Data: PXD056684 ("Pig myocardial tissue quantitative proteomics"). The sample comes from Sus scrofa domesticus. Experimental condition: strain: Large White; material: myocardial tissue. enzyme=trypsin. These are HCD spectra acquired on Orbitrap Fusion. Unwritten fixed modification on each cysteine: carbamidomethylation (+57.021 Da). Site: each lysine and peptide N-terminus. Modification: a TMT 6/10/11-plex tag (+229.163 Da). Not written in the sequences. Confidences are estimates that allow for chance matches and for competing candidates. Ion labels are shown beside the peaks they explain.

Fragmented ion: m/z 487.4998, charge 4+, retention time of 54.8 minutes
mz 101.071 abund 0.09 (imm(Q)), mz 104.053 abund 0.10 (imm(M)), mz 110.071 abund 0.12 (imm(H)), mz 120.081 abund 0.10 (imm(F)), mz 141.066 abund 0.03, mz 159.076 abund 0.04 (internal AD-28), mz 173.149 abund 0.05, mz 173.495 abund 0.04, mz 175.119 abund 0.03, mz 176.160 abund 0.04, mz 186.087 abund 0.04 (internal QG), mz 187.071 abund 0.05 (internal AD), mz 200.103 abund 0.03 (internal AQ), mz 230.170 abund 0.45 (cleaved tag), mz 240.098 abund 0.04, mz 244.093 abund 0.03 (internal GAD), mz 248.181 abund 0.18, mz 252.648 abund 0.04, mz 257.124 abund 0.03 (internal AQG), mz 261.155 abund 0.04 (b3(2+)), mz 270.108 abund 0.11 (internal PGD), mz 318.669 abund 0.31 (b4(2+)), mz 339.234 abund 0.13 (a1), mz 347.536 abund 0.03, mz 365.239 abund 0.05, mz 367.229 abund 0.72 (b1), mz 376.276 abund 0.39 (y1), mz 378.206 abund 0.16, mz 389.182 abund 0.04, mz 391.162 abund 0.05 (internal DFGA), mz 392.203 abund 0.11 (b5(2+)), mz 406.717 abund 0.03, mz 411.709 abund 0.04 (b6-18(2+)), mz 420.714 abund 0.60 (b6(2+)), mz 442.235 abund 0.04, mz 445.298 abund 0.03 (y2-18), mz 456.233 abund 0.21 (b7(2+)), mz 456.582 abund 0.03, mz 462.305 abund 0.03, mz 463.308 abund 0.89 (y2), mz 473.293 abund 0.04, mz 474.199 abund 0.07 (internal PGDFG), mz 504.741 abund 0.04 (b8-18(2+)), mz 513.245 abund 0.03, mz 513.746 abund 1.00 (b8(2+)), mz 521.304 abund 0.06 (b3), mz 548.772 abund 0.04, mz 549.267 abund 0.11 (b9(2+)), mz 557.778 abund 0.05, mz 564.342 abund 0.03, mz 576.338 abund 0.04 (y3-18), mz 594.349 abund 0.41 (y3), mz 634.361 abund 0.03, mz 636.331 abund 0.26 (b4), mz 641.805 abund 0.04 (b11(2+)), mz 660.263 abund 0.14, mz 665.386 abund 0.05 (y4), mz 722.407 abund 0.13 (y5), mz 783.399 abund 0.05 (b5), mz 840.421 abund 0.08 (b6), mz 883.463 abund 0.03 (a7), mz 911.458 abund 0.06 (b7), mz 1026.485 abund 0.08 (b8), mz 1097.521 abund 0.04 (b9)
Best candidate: HPGDFGADAQGAMSK
Match probability: 99%
Calculated mass: 1945.9722 Da; Mass error: -1.1 ppm; Cleavages seen: 13 of 14; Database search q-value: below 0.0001; Precursor neutral mass: 1945.970 Da; Residues the ladder does not order: P2-G3